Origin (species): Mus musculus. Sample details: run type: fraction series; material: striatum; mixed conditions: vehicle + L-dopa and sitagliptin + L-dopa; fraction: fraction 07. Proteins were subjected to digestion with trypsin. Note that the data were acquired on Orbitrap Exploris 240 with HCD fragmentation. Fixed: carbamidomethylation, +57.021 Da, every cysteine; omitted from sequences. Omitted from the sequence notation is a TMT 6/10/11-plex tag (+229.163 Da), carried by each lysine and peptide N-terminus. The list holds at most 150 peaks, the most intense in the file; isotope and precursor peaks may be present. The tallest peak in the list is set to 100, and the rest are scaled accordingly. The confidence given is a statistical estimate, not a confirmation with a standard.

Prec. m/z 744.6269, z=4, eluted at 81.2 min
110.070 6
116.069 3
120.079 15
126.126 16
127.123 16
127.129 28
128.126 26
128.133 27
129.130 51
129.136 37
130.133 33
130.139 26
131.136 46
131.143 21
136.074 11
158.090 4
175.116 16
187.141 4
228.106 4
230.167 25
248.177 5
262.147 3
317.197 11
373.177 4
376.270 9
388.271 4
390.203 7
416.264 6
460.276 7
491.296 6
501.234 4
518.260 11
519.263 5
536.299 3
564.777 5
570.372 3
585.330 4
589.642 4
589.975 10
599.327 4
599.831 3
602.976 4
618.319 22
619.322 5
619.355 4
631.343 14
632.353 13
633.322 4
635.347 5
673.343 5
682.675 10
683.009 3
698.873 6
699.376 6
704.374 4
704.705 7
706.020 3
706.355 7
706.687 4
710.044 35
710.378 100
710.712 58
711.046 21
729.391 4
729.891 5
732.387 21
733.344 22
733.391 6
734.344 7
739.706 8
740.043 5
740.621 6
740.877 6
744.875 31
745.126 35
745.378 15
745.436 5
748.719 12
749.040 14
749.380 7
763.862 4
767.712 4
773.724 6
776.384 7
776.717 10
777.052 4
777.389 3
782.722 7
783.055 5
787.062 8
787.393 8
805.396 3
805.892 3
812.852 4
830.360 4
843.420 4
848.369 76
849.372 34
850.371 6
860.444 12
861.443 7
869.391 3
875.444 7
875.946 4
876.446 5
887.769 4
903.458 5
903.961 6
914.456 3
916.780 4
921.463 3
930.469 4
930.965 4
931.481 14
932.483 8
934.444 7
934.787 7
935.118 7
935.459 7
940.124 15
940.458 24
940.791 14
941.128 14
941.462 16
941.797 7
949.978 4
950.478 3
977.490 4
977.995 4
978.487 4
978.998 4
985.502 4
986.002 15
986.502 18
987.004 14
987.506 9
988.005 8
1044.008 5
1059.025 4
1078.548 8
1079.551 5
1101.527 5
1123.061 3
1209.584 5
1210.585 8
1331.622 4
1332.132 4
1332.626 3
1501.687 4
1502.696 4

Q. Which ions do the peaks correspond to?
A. 175.116 y1 +R | 262.147 y2 +S | 390.203 y3 +Q | 518.260 y4 +Q | 631.343 y5 +L | 732.387 y6 +T | 860.444 y7 +Q | 931.481 y8 +A | 1078.548 y9 +F | 1209.584 y10 +M | 1501.687 y12 +YE | 710.044 y15³⁺ +IRK | 317.197 b1 +S | 416.264 b2 +V | 618.319 b4 +SD | 733.344 b5 +N[Deamidated] | 848.369 b6 +D | 589.642 b11³⁺ | 633.322 b12³⁺ +M | 706.020 b14³⁺ +FA | 158.090 y1-NH3 | 373.177 y3-NH3 | 501.234 y4-NH3 | 843.420 y7-NH3 | 914.456 y8-NH3 | 921.463 y13-NH3²⁺ | 830.360 b6-H2O | 729.391 b9-NH3²⁺ | 875.444 b11-NH3²⁺ | 388.271 a2 | 120.079 Imm-F | 136.074 Imm-Y | 230.167 intact tag | 126.126 reporter ion | 127.123 reporter ion | 127.129 reporter ion | 128.126 reporter ion | 128.133 reporter ion | 129.130 reporter ion | 129.136 reporter ion | 130.133 reporter ion | 130.139 reporter ion | 131.136 reporter ion | 131.143 reporter ion | 519.263 y4 13C | 619.322 b4 13C | 706.355 b14³⁺ 13C | 706.687 b14³⁺ 13C2 | 729.891 b9-NH3²⁺ 13C | 733.391 y6 13C | 734.344 b5 13C | 849.372 b6 13C | 850.371 b6 13C2 | 861.443 y7 13C | 875.946 b11-NH3²⁺ 13C | 876.446 b11-NH3²⁺ 13C2 | 932.483 y8 13C | 1079.551 y9 13C | 1210.585 y10 13C | 1502.696 y12 13C

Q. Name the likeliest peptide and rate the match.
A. SVSDN[Deamidated]DIRKYEMFAQTLQQSR
Certainty: 99%

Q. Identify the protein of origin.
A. Transitional endoplasmic reticulum ATPase (Vcp, Q01853), residues 746 to 766.

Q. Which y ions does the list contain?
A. y1, y2, y3, y4, y5, y6, y7, y8, y9, y10, y12 and y15.

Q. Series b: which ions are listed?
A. b1, b2, b4, b5, b6, b11, b12 and b14.